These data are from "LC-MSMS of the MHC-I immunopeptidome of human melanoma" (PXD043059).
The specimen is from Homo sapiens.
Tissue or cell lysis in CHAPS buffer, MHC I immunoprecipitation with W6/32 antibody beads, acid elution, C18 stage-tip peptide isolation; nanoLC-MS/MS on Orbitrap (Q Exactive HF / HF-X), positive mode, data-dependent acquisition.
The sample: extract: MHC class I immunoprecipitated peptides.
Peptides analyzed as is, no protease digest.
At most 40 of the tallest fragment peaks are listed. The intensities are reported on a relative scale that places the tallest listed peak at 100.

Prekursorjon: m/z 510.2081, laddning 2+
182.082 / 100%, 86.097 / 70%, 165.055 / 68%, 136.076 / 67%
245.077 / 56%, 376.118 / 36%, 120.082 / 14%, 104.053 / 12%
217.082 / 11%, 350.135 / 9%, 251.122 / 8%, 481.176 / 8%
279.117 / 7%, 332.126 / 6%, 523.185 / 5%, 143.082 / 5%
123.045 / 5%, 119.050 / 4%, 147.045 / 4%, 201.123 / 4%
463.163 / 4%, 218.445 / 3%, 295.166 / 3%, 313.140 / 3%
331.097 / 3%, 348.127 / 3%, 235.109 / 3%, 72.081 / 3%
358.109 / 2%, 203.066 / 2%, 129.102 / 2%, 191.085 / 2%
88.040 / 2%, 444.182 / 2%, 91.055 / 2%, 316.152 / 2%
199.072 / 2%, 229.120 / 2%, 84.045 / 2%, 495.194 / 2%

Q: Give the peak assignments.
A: 182.082: y1, 295.166: y2, 245.077: b2, 376.118: b3, 523.185: b4, 358.109: b3-H2O, 88.040: a1, 217.082: a2, 348.127: a3, 495.194: a4, 201.123: int DI-CO, 203.066: int SD, 229.120: int DI, 235.109: int FS, 251.122: int MF-CO, 279.117: int MF, 316.152: int SDI, 332.126: int FSD-H2O, 350.135: int FSD, 481.176: int MFSD, 84.045: Imm-E-H2O, 86.097: Imm-L/I, 104.053: Imm-M, 120.082: Imm-F, 136.076: Imm-Y

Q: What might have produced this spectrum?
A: DEMFSDIY - 0.99

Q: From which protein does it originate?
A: Translationally-controlled tumor protein (TPT1, P13693), residues 11 to 18.